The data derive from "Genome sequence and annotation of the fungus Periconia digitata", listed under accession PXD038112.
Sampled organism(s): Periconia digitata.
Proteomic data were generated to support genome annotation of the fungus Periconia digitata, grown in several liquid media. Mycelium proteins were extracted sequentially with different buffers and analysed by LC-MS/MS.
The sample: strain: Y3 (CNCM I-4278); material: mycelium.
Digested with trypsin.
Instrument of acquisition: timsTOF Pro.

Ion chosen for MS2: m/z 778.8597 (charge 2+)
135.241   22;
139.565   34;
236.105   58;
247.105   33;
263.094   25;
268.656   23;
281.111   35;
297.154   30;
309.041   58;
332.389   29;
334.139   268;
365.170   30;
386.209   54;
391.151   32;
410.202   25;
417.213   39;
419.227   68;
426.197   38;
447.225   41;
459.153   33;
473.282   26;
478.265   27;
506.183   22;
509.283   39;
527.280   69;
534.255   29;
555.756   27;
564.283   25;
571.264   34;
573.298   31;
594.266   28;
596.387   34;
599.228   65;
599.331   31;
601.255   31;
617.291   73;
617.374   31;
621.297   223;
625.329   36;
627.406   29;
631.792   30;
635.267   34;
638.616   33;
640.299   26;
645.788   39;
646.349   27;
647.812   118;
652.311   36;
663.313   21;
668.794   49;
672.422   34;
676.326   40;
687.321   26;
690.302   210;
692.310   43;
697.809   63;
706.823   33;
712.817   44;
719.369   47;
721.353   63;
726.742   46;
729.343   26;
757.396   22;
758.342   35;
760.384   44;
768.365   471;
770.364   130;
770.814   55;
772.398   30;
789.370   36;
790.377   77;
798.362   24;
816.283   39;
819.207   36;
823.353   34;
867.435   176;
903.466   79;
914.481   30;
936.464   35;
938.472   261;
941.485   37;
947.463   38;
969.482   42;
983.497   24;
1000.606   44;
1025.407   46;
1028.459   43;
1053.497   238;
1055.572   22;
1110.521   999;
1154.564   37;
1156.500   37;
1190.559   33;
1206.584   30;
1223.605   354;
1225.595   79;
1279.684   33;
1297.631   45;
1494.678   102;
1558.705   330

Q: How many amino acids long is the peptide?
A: 15 amino acid residues.

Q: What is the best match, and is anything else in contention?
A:
1. DFAIGDAVFGSLC(cam)GK - 99%

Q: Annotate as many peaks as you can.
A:
564.283 y5
621.297 y6
768.365 y7
867.435 y8
938.472 y9
1053.497 y10
1110.521 y11
555.756 y11++
1223.605 y12
721.353 y14++
334.139 b3
447.225 b4
690.302 b7
789.370 b8
936.464 b9
1206.584 y12-NH3
601.255 b6-H2O
419.227 a4
770.364 p-NH3++